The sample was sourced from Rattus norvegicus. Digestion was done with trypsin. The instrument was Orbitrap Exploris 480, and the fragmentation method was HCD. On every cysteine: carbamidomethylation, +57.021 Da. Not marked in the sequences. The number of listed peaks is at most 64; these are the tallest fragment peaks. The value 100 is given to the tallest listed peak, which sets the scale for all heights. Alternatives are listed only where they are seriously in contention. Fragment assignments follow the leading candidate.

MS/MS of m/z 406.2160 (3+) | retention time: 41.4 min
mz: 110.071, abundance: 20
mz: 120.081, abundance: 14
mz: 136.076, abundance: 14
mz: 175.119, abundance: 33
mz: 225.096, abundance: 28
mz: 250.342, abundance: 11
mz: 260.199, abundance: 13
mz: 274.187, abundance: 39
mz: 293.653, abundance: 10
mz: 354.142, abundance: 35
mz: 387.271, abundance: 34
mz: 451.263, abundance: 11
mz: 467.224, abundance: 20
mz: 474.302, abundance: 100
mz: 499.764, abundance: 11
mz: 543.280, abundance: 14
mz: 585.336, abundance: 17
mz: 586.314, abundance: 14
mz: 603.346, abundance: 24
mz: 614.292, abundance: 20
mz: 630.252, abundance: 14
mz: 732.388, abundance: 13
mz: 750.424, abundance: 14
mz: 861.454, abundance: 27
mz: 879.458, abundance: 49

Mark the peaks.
{"175.12": "y1", "274.19": "y2", "387.27": "y3", "474.30": "y4", "603.35": "y5", "879.46": "y7", "467.22": "b4", "614.29": "b5", "585.34": "y5-H2O", "586.31": "y5-NH3", "861.45": "y7-H2O", "225.10": "int SH", "354.14": "int SHE", "110.07": "Imm-H", "120.08": "Imm-F"}

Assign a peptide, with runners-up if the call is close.
LSHEFESLVR
Conf.: firm, 99%